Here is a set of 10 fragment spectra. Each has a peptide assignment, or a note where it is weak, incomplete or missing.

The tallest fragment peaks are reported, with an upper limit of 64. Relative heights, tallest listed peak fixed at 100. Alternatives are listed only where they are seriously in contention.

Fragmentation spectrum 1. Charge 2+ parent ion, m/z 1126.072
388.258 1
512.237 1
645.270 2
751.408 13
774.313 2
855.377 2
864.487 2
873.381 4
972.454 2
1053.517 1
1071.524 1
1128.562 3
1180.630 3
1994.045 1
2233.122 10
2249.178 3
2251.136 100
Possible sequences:
#1 EESAIDEVVVTNTIPHEIQK	90%
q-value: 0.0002 | Source protein: Phosphoribosyl pyrophosphate synthase-associated protein 2 (Prpsap2, Q8R574) | Species: Mus musculus
Peak assignments: 388.258 (y3), 512.237 (b5-H2O), 645.270 (b6), 751.408 (y6), 774.313 (b7), 855.377 (b8-H2O), 864.487 (y7), 873.381 (b8), 972.454 (b9), 1053.517 (b10-H2O), 1071.524 (b10), 1180.630 (y10), 2251.136 (precursor)

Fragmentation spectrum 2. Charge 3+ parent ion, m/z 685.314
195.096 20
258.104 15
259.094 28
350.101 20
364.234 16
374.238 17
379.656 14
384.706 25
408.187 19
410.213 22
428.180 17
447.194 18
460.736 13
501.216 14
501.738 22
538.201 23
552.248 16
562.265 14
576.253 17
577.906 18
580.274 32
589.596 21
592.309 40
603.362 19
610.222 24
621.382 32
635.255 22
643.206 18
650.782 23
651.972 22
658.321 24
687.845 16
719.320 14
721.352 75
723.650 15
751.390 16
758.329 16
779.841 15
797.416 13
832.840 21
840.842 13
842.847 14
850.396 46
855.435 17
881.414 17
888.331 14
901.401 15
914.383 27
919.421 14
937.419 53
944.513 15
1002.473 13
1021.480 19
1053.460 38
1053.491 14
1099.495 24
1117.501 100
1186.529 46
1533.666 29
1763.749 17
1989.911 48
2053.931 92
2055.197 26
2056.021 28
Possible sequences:
#1 LIHGLSM[Dioxidation]SMDSEEAM[Oxidation]INK	50%
#2 LIHGLSMSM[Dioxidation]DSEEAM[Oxidation]INK	40%
Localization is not certain.
Source protein: Cullin-2 (Cul2, Q9D4H8) | Species: Mus musculus
Peak assignments (first sequence): 364.234 (b3), 374.238 (y3), 501.738 (b9++), 592.309 (y5), 603.362 (b6-H2O), 621.382 (b6), 721.352 (y6), 758.329 (b14-H2O++), 840.842 (b15++), 850.396 (y7), 914.383 (y16++), 919.421 (y8-H2O), 937.419 (y8), 1002.473 (b9), 1099.495 (b10-H2O), 1117.501 (b10), 1186.529 (b11-H2O), 1533.666 (b14), 1763.749 (y16-CH4SO), 2053.931 (precursor)

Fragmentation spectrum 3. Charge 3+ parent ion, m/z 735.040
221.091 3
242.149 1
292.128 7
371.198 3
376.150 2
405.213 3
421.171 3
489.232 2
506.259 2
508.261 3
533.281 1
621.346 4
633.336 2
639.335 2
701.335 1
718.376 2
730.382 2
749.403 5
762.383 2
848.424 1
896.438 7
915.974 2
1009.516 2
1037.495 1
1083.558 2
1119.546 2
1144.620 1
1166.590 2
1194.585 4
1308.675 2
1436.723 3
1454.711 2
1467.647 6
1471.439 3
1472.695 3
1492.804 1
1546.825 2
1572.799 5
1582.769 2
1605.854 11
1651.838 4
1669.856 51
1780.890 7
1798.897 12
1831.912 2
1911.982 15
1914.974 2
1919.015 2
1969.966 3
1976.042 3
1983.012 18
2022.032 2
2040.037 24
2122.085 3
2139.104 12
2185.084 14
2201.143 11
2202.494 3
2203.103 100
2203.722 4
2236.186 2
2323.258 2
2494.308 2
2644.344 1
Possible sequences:
#1 YGALEPHINAQIM[Oxidation]QLHHSK	99%
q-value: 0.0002 | Source protein: Superoxide dismutase [Mn], mitochondrial (Sod2, P09671) | Species: Mus musculus
Peak assignments: 221.091 (b2), 242.149 (QI internal), 292.128 (b3), 371.198 (y3), 405.213 (b4), 508.261 (y4), 533.281 (PHINA internal), 621.346 (y5), 718.376 (y12++), 749.403 (y6), 848.424 (b15++), 896.438 (y7), 1009.516 (y8), 1144.620 (y10-CH4SO), 1166.590 (a11), 1194.585 (b11), 1454.711 (b13), 1572.799 (y13), 1582.769 (b14), 1605.854 (y14-CH4SO), 1651.838 (y14-H2O), 1669.856 (y14), 1780.890 (y15-H2O), 1798.897 (y15), 1911.982 (y16), 1919.015 (y17-CH4SO), 1969.966 (b17), 1976.042 (y18-CH4SO), 1983.012 (y17), 2022.032 (y18-H2O), 2040.037 (y18), 2203.103 (precursor)

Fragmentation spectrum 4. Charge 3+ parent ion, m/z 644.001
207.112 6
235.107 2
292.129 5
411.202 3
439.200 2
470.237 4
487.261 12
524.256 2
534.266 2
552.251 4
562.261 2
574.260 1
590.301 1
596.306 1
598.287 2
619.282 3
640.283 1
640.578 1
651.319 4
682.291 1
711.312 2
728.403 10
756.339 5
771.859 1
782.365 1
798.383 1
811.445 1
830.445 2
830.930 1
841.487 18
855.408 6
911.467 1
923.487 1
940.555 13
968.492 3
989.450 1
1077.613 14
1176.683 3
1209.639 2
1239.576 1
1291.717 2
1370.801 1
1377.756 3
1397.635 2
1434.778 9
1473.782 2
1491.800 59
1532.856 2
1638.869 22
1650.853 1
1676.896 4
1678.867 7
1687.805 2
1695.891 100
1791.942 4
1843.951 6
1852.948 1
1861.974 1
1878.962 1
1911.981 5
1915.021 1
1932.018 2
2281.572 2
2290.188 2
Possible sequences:
#1 SFGFGGSNVHVILQPNTR	99%
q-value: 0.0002 | Source protein: Fatty acid synthase (Fasn, P19096) | Species: Mus musculus
Peak assignments: 207.112 (a2), 235.107 (b2), 292.129 (b3), 411.202 (a4), 439.200 (b4), 470.237 (y4-NH3), 487.261 (y4), 598.287 (y5-NH3), 728.403 (y6), 841.487 (y7), 940.555 (y8), 1077.613 (y9), 1176.683 (y10), 1377.756 (y12), 1434.778 (y13), 1473.782 (y14-H2O), 1491.800 (y14), 1638.869 (y15), 1678.867 (y16-NH3), 1695.891 (y16)

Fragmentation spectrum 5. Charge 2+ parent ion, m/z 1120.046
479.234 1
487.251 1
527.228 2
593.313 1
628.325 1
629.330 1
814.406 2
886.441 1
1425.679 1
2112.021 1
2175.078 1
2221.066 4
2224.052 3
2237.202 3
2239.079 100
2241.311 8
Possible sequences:
#1 AGGSLELWAGSVEHSFGYFPK	60%
#2 another sequence or form	40%
Peak assignments: 628.325 (b7), 814.406 (b8), 1425.679 (y13), 2239.079 (precursor)

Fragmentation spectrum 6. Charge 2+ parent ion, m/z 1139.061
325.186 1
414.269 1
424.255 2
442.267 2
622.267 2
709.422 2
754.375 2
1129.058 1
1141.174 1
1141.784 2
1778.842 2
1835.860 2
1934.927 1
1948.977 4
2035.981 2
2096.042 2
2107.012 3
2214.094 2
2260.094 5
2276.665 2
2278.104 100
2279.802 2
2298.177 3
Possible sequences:
#1 AVATVGPISVAM[Oxidation]DASHPSLQFY	85%
#2 another sequence or form	15%
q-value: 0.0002 | Source protein: Procathepsin L (Ctsl, P06797) | Species: Mus musculus
Peak assignments: 325.186 (b4-H2O), 414.269 (a5), 424.255 (b5-H2O), 442.267 (b5), 709.422 (b8), 754.375 (y6), 1778.842 (y16), 1835.860 (y17), 1934.927 (y18), 1948.977 (b20), 2035.981 (y19), 2096.042 (b21), 2107.012 (y20)

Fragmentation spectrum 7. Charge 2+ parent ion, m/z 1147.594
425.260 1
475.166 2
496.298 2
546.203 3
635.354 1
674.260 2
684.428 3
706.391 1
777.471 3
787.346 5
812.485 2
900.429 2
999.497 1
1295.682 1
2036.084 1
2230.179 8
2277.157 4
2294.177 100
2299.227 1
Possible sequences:
#1 C[Pyro-carbamidomethyl]M[Oxidation]ALAQLLVEQNFPAIAIHR	40%
#2 another sequence or form	60%
Peak assignments: 425.260 (y3), 475.166 (b4), 496.298 (y4), 546.203 (b5), 674.260 (b6), 777.471 (y7), 787.346 (b7), 900.429 (b8), 999.497 (b9), 1295.682 (y11), 2294.177 (precursor)

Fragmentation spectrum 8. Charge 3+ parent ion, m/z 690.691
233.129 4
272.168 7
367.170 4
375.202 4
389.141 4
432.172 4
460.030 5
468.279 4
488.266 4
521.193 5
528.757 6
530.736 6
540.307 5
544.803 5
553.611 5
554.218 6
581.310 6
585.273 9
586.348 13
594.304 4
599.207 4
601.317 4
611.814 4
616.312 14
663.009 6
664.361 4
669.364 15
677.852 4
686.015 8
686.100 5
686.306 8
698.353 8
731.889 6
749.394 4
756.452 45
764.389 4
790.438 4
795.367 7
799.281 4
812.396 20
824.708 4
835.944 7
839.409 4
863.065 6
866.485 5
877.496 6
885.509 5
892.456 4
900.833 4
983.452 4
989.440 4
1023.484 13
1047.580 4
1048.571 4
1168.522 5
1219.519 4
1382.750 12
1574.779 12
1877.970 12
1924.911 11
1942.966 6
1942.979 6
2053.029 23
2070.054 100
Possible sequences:
#1 KPPM[Oxidation]IDNPNYQGIWKPR	85%
#2 another sequence or form	15%
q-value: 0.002 | Source protein: Calnexin (Canx, P35564) | Species: Mus musculus
Peak assignments: 272.168 (y2), 581.310 (y9++), 585.273 (b10-NH3++), 586.348 (y4), 698.353 (b6), 756.452 (y6), 795.367 (b7-NH3), 812.396 (b7), 1023.484 (b9), 1047.580 (y8), 1168.522 (b10-H2O), 1877.970 (b16-H2O), 1924.911 (y16-NH3), 2070.054 (precursor)

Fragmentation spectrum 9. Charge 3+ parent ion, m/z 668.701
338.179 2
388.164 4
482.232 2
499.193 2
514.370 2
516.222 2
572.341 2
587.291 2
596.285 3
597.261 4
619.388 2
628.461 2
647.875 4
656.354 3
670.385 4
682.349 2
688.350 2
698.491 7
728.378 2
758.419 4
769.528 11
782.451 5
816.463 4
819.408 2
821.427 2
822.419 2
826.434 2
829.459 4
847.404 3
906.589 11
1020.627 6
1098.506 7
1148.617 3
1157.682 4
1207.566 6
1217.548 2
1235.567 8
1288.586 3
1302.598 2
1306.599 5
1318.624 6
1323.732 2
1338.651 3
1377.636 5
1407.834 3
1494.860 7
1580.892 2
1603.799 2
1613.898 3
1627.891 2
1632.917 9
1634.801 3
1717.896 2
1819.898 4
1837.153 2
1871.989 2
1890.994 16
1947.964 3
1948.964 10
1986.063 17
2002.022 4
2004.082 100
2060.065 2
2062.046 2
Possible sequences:
#1 LGSDHSLHHNHAALILIR	99%
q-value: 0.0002 | Source protein: FAST kinase domain-containing protein 4 (Tbrg4, Q91YM4) | Species: Mus musculus
Peak assignments: 338.179 (HSL internal), 514.370 (y4), 597.261 (b6), 647.875 (y11++), 698.491 (y6), 769.528 (y7), 816.463 (y14++), 819.408 (a8), 847.404 (b8), 906.589 (y8), 1020.627 (y9), 1098.506 (b10), 1157.682 (y10), 1207.566 (a11), 1217.548 (b11-H2O), 1235.567 (b11), 1288.586 (b12-H2O), 1306.599 (b12), 1377.636 (b13), 1407.834 (y12), 1494.860 (y13), 1603.799 (b15), 1613.898 (y14-H2O), 1890.994 (y17), 2004.082 (precursor)

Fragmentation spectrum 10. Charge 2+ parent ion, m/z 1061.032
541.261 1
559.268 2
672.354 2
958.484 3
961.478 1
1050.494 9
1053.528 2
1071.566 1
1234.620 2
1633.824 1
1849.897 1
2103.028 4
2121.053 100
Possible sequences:
#1 LSASEALGSAALPSHSSAISQH	90%
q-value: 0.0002 | Source protein: Alpha-ketoglutarate dehydrogenase component 4 (Kgd4, Q9CQX8) | Species: Mus musculus
Peak assignments: 541.261 (b6-H2O), 559.268 (b6), 672.354 (b7), 958.484 (b11), 1050.494 (y10), 1071.566 (b12), 1234.620 (y12), 1633.824 (y17), 1849.897 (y19), 2121.053 (precursor)

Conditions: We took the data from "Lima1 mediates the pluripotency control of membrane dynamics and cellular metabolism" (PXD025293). Sample origin: Mus musculus. Proteolysis was carried out with trypsin. The instrument in this experiment was timsTOF Pro. Peaks come from MaxQuant's processed lists, in which most multiply charged fragments are given as 1+.